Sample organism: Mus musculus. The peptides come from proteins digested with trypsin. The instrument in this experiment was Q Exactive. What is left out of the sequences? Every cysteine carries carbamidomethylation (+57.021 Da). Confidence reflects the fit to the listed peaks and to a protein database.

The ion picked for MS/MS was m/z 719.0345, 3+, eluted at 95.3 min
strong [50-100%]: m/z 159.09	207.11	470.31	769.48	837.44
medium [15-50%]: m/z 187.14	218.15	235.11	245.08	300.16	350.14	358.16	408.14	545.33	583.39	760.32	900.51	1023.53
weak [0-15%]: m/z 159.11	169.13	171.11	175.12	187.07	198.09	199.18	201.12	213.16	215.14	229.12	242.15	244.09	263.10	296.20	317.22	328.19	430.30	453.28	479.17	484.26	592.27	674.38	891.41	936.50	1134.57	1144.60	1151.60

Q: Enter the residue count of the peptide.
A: Its length is 19 residues.

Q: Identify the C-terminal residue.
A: K, lysine.

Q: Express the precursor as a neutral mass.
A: In daltons, 2154.082, from (m/z − 1.00728) × 3.

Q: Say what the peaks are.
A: 218.15 is y(2) +AK | 317.22 is y(3) +V | 159.11 is y(3)(2+) | 430.30 is y(4) +L | 545.33 is y(5) +D | 837.44 is y(7) +YE | 936.50 is y(8) +V | 1023.53 is y(9) +S | 1151.60 is y(10) +Q | 235.11 is b(2) +SF | 350.14 is b(3) +D | 479.17 is b(4) +E | 592.27 is b(5) +L | 891.41 is b(8) +GEI | 201.12 is y(2)-17 | 1134.57 is y(10)-17 | 760.32 is b(7)-18 | 207.11 is a(2) | 171.11 is int LG | 187.07 is int GE | 213.16 is int LV | 229.12 is int DL | 242.15 is int IQ | 245.08 is int DE | 263.10 is int FD | 300.16 is int ELG | 328.19 is int DLV | 358.16 is int DEL | 408.14 is int YED

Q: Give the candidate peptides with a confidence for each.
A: SFDELGEIIQSVYEDLVAK
Chance of being right: 0.99
Lower-ranked matches: none

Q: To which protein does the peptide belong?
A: ATP-citrate synthase (Acly, Q91V92), residues 779 to 797.

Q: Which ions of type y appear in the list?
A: y2, y3, y4, y5, y7, y8, y9 and y10.

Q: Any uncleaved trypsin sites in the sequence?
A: None were missed.